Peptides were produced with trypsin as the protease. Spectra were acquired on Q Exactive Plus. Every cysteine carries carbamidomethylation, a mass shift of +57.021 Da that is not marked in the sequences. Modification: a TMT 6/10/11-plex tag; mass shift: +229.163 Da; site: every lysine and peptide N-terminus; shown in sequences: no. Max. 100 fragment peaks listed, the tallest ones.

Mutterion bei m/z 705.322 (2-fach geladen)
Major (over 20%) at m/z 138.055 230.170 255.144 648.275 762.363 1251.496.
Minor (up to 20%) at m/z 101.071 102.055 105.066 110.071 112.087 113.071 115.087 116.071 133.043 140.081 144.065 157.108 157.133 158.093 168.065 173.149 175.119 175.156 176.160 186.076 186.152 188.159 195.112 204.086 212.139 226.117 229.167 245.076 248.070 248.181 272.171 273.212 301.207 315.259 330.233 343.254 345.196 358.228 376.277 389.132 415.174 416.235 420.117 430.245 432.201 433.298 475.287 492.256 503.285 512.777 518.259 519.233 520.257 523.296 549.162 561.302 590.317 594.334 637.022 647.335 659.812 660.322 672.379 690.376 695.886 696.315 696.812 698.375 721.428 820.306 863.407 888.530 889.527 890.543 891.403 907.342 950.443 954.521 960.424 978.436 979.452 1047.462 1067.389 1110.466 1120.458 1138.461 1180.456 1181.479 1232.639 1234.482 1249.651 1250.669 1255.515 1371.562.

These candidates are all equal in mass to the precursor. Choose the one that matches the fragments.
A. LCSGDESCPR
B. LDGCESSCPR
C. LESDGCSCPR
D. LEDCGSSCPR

Choice A, LCSGDESCPR.

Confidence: 99%
What each peak is:
102.055: immonium E
112.087: immonium R-NH3
133.043: immonium C(cam)
157.108: y1-H2O
158.093: y1-NH3
175.119: y1
230.170: tag ion
255.144: y2-NH3
272.171: y2
315.259: a1
343.254: b1
389.132: internal SGDE
415.174: y3-NH3
420.117: internal CSGD
432.201: y3
475.287: a2
503.285: b2
519.233: y4
590.317: b3
647.335: b4
648.275: y5
696.315: parent-H2O^2
696.812: parent-NH3^2
762.363: b5
863.407: a6
891.403: b6
907.342: y8
950.443: a7
960.424: b7-H2O
978.436: b7
1067.389: y9
1110.466: a8
1120.458: b8-H2O
1138.461: b8